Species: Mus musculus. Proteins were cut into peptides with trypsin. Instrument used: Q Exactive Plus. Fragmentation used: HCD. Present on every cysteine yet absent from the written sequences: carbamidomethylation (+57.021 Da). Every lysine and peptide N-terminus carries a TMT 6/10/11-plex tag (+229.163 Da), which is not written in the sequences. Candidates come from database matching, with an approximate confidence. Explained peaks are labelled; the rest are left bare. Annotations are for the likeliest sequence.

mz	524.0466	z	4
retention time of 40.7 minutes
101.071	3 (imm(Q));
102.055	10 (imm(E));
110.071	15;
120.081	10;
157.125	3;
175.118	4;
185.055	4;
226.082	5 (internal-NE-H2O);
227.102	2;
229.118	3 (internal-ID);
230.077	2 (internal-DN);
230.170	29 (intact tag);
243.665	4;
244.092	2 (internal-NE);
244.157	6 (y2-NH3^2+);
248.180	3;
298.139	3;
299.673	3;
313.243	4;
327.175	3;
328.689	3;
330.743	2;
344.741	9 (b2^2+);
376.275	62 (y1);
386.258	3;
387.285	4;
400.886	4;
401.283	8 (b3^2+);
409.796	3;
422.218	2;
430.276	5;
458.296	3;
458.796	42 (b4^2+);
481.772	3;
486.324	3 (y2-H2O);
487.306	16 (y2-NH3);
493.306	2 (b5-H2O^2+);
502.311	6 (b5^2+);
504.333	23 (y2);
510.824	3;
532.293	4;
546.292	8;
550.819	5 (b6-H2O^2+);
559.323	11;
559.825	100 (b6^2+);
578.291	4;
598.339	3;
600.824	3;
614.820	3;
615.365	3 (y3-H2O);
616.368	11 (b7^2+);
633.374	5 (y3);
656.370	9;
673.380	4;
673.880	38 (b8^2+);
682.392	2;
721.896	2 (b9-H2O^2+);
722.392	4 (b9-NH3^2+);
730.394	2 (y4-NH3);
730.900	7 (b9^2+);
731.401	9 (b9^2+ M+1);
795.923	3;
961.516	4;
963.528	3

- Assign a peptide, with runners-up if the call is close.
  TKIDSDLDNEQK (almost certain, 99%)

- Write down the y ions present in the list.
  y1, y2 and y3.

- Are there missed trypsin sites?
  The count is 1, after K2.

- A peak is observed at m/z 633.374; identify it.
  m/z 633.374 represents y3, namely the last 3 residues (EQK), charge 1+.

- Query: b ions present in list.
  b2, b3, b4, b5, b6, b7, b8 and b9.